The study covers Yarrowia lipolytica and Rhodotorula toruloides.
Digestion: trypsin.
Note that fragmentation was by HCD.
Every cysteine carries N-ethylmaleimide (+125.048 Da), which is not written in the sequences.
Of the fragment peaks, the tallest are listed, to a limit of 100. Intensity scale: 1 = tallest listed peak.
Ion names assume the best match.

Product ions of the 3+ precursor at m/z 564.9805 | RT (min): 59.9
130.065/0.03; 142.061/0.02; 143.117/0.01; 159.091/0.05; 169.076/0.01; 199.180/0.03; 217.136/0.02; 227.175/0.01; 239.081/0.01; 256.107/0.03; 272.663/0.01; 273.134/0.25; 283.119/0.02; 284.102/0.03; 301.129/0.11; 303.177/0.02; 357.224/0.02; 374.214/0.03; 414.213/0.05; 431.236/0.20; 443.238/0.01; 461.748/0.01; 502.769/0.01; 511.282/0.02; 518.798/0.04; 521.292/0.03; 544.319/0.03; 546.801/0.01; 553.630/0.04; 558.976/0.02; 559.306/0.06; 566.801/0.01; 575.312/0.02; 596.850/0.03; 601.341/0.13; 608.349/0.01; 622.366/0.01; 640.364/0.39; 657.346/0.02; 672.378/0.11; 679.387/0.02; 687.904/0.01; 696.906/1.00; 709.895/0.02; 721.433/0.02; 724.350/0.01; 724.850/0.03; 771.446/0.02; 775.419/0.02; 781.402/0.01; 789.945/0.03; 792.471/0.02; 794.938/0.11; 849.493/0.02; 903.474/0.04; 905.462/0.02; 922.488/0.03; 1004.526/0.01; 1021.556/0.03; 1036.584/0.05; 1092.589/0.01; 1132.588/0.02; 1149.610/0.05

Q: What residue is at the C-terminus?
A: Arginine [R].

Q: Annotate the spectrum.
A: Imm-W (159.091); y6++ (272.663); a2 (273.134); b2-H2O (283.119); b2-NH3 (284.102); b2 (301.129); y3 (303.177); int. LSR (357.224); y4 (374.214); b3 (414.213); y5 (431.236); b8++ (461.748); b9-NH3++ (502.769); b9++ (511.282); y12++ (518.798); y6 (544.319); b10++ (546.801); p-H2O+++ (558.976); p-NH3+++ (559.306); b11-NH3++ (566.801); b11++ (575.312); y13++ (596.850); y7 (601.341); y14++ (640.364); b5 (657.346); y8 (672.378); y15-H2O++ (687.904); y15++ (696.906); y9 (771.446); y16++ (789.945); b8-NH3 (905.462); b8 (922.488); b9-NH3 (1004.526); b9 (1021.556); y12 (1036.584); b10 (1092.589); b11-NH3 (1132.588); b11 (1149.610)

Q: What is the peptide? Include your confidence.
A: NWLSRPPAVAGLGAAGR (0.99)

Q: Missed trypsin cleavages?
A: No, none.

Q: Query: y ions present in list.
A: y3, y4, y5, y6, y7, y8, y9, y12, y13, y14, y15 and y16.

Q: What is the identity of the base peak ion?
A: Ion y15++ is the peak at m/z 696.906: the last 15 residues (LSRPPAVAGLGAAGR), charge 2+.